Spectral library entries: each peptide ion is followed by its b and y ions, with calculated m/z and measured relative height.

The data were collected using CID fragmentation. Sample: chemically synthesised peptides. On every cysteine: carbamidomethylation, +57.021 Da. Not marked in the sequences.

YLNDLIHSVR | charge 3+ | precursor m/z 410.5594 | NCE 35
249.643 [240] y4++
277.155 [80] b2+
306.185 [20] y5++
361.219 [20] y3+
362.727 [40] y6++
420.240 [30] y7++
477.262 [999] y8++
498.278 [40] y4+
533.804 [230] y9++
611.362 [20] y5+

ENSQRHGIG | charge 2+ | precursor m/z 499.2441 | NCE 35
189.123 [10] y2+
244.093 [20] b2+
246.145 [10] y3+
308.146 [20] b5++
376.675 [110] b6++
377.701 [849] y7++
383.204 [110] y4+
405.186 [240] b7++
434.723 [300] y8++
459.183 [70] b4+
461.728 [999] b8++
539.305 [50] y5+
615.284 [80] b5+
667.363 [50] y6+
752.343 [100] b6+
754.395 [120] y7+
809.365 [50] b7+

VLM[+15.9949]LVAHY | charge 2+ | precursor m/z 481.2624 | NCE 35
182.081 [50] y1+
213.160 [330] b2+
245.126 [120] y4++
319.140 [120] y2+
360.195 [370] b3+
375.186 [420] y6++
390.177 [430] y3+
431.728 [290] y7++
473.279 [150] b4+
489.246 [240] y4+
572.348 [180] b5+
602.330 [589] y5+
643.385 [60] b6+
749.365 [999] y6+
780.444 [100] b7+
862.449 [30] y7+

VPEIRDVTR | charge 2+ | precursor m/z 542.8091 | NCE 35
175.119 [100] y1+
197.128 [20] b2+
276.167 [30] y2+
323.685 [10] y5++
326.171 [30] b3+
375.235 [500] y3+
380.227 [999] y6++
444.749 [120] y7++
455.753 [20] b8++
490.262 [120] y4+
493.275 [270] y8++
595.356 [40] b5+
710.383 [559] b6+
759.447 [30] y6+
809.452 [30] b7+
910.499 [110] b8+

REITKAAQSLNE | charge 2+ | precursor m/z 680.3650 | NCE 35
262.103 [158] y2+
286.151 [85] b2+
350.211 [37] b6++
375.187 [37] y3+
385.730 [24] b7++
399.235 [256] b3+
430.727 [37] y8++
449.759 [171] b8++
462.219 [110] y4+
481.251 [61] y9++
493.275 [61] b9++
500.283 [366] b4+
549.817 [414] b10++
590.278 [231] y5+
602.314 [158] y11++
606.838 [828] b11++
628.378 [999] b5+
661.315 [231] y6+
699.415 [378] b6+
732.352 [73] y7+
770.452 [487] b7+
860.447 [134] y8+
898.510 [853] b8+
961.495 [122] y9+
985.543 [183] b9+
1074.579 [73] y10+
1098.627 [414] b10+
1203.622 [24] y11+
1212.670 [49] b11+

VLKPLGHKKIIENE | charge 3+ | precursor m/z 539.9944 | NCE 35
213.160 [60] b2+
262.103 [40] y2+
373.208 [30] y6++
391.146 [10] y3+
437.287 [50] b8++
438.307 [30] b4+
501.335 [110] b9++
504.230 [60] y4+
505.785 [30] y8++
534.296 [40] y9++
557.877 [50] b10++
590.838 [20] y10++
608.413 [30] b6+
614.419 [90] b11++
617.314 [30] y5+
639.364 [689] y11++
678.940 [180] b12++
703.412 [999] y12++
735.961 [390] b13++
745.409 [70] y6+
759.954 [220] y13++
873.504 [30] y7+

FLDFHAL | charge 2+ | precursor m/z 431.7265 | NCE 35
261.160 [280] b2+
340.198 [20] y3+
366.179 [30] b6++
376.187 [60] b3+
487.266 [70] y4+
602.293 [999] y5+
660.314 [20] b5+
715.377 [70] y6+
731.351 [20] b6+